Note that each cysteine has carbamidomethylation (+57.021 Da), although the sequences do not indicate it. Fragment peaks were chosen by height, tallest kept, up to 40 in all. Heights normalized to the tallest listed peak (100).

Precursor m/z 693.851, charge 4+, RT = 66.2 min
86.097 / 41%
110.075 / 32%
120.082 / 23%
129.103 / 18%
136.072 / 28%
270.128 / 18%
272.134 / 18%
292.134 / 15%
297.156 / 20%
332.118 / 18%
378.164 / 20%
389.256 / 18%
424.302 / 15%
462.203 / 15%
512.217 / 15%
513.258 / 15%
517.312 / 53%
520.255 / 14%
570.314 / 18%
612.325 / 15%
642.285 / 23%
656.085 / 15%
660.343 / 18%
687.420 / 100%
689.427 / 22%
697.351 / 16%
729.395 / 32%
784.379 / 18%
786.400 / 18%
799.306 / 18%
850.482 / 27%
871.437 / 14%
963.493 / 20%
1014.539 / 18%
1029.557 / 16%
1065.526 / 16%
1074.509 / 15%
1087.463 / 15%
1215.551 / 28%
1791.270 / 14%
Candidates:
* IEHDFIGQM[Oxidation]EISDEVYYGIQTLR: uncertain
Observed mass: 2771.375 Da
Annotated peaks: 389.26: y3 | 517.31: y4 | 687.42: y6 | 850.48: y7 | 642.29: b5 | 612.33: y10-H2O++ | 86.10: imm L/I | 110.08: imm H | 120.08: imm F

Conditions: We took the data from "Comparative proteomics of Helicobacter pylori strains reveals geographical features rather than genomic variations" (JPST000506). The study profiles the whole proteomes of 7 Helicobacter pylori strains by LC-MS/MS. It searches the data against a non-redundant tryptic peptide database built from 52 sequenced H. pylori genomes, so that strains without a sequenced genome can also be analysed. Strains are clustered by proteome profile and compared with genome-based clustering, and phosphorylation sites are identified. The sample: organism: Helicobacter pylori. The proteins underwent trypsin digestion.